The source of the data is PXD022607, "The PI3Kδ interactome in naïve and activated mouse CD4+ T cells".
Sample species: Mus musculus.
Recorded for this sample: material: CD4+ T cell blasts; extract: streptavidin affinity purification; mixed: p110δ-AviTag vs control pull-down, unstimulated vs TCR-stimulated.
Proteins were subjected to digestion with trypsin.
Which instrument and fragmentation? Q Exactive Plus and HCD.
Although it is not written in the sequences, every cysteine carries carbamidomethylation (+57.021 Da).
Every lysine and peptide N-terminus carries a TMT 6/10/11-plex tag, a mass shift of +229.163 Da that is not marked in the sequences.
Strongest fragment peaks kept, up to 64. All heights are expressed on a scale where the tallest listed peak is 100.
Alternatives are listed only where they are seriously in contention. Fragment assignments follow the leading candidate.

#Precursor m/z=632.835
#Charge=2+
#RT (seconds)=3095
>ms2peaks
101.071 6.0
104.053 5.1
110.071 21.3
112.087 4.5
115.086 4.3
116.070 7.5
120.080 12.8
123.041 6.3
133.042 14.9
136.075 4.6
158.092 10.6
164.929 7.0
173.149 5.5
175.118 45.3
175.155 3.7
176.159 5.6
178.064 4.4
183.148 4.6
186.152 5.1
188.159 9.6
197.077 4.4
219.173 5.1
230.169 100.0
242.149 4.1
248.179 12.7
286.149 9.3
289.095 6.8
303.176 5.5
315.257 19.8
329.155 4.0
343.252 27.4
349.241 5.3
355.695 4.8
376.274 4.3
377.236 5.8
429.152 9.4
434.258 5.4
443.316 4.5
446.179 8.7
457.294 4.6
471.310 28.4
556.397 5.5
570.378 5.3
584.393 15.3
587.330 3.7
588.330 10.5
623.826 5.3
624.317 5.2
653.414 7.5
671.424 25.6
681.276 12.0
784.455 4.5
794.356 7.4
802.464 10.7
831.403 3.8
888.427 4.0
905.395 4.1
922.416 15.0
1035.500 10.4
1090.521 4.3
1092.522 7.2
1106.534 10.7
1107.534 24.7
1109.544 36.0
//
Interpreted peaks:
  101.071 immonium Q
  104.053 immonium M
  112.087 immonium R-NH3
  133.042 immonium C(cam)
  158.092 y1-NH3
  175.118 y1
  230.169 whole tag
  286.149 y2-NH3
  303.176 y2
  315.257 a1
  343.252 b1
  443.316 a2
  446.179 y3-NH3
  471.310 b2
  556.397 a3
  584.393 b3
  623.826 p-H2O^2
  624.317 p-NH3^2
  653.414 b4-H2O
  671.424 b4
  681.276 y5
  784.455 b5-H2O
  794.356 y6
  802.464 b5
  905.395 y7-NH3
  922.416 y7
Call: LQISMCQR (prob. 99%)
Modified residues: only the fixed ones; Source protein: Peptidyl-prolyl cis-trans isomerase FKBP5 (Fkbp5, Q64378); Position in protein: 389-396; Protein's organism: Mus musculus